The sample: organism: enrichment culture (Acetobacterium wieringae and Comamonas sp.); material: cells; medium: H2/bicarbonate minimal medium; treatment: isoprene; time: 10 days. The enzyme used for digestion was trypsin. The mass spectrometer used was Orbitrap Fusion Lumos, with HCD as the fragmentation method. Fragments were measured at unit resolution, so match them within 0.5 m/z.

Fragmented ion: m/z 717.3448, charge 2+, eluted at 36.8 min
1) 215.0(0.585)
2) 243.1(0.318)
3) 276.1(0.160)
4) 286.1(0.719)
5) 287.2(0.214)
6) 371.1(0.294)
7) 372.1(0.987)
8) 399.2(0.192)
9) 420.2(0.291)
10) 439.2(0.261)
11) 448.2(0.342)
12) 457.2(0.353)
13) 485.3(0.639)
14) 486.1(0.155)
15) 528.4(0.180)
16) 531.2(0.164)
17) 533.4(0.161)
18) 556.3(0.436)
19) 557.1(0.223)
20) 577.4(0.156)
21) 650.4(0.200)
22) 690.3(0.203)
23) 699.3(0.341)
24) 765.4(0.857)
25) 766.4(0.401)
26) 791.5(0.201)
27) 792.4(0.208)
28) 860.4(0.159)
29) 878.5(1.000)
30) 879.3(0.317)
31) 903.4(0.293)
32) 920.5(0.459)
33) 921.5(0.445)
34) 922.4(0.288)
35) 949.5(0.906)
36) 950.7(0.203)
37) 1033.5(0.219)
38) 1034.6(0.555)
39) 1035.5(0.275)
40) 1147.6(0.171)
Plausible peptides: {"[Gln->pyro-Glu]-QMELAIDTETATK": "almost certain, 99%"}
Molecular formula: C60H100N14O24S
Precursor error: -0.4 ppm
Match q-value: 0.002
Fragment matches: 215.0 a2; 243.1 b2; 372.1 b3; 420.2 y4; 485.3 b4; 486.1 b4 iso1; 528.4 a5; 556.3 b5; 650.4 y6; 765.4 y7; 766.4 y7 iso1; 860.4 y8-H2O; 878.5 y8; 879.3 y8 iso1; 949.5 y9